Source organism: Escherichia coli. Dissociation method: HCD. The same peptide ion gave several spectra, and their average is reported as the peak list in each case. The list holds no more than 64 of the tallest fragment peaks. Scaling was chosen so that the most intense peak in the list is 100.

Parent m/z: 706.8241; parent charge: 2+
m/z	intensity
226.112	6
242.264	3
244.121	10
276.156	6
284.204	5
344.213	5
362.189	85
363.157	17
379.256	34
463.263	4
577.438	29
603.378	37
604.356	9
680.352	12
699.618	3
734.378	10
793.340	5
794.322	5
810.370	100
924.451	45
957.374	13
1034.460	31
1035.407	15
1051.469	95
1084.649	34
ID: Q(-17.03)IHQLMENC(+57.02)TR (highly likely)
Elemental formula: C57H93N19O19S2
Calculated mass: 1411.6337 Da
Source protein: DNA polymerase I (polA, P00582)
Position in protein: 899-909
Organism: Escherichia coli
Annotated peaks:
mz,ion
276.156,y2
362.189,b3
734.378,b6
1034.460,y8-NH3
1051.469,y8